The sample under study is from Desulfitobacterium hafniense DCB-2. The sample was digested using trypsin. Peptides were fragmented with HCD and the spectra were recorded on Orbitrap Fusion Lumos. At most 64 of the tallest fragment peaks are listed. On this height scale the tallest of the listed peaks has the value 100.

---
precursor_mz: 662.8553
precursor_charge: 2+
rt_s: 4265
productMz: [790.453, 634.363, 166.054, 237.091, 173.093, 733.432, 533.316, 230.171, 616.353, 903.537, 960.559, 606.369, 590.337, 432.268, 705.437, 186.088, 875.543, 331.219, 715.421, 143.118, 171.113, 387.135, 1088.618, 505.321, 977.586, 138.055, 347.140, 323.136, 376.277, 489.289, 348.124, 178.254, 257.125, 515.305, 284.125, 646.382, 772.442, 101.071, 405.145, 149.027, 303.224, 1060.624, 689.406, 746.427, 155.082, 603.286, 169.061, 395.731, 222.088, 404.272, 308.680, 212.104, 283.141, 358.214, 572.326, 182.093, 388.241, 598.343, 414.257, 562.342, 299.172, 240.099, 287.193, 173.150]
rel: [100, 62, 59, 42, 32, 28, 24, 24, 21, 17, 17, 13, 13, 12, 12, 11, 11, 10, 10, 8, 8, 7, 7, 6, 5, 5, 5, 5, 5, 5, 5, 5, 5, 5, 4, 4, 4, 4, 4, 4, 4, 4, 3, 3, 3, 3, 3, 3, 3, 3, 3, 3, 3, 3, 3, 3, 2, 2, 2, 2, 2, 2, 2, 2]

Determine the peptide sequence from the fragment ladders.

The precursor's neutral mass is 1323.696 Da, given m/z 662.8553 and charge 2+.

Stepping through the b ions from the N-terminus, beginning from a proton (1.007):
b1 331.219: +330.212 = T with the terminal +229.16
b2 432.268: +101.049 = T
b3 533.316: +101.048 = T
b4 634.363: +101.047 = T
b5 733.432: +99.069 = V
b6 790.453: +57.021 = G
b7 903.537: +113.084 = L/I
b8 960.559: +57.022 = G
b9 1088.618: +128.059 = Q
The last b ion falls 218.07 short of MH+ minus water, which corresponds to a gap that could be A + M(+15.99), or M + S

That gives [+229.1629]-TTTTVGLGQ<gap 218.07>; these steps do not settle the rest. Leu and Ile weigh the same, so both are written L.

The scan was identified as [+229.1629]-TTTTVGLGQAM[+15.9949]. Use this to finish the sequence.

218.07 Da is AM[+15.9949], whose residues add up to 218.073.
Total: 1323.691 Da calculated, 1323.696 Da from the precursor.

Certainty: 99%
Explained peaks: 166.05 is y1 +M[+15.9949], 237.09 is y2 +A, 331.22 is b1 +[+229.1629]-T, 432.27 is b2 +T, 533.32 is b3 +T, 634.36 is b4 +T, 733.43 is b5 +V, 790.45 is b6 +G, 903.54 is b7 +L, 960.56 is b8 +G, 1088.62 is b9 +Q, 173.09 is y2-CH4SO, 347.14 is y3-H2O, 348.12 is y3-NH3, 405.15 is y4-NH3, 414.26 is b2-H2O, 515.31 is b3-H2O, 616.35 is b4-H2O, 715.42 is b5-H2O, 772.44 is b6-H2O, 303.22 is a1, 404.27 is a2, 505.32 is a3, 606.37 is a4, 705.44 is a5, 875.54 is a7, 1060.62 is a9, 143.12 is internal GL-CO, 171.11 is internal GL, 186.09 is internal GQ, 257.13 is internal GQA, 299.17 is internal LGQ, 101.07 is imm(Q), 230.17 is tag ion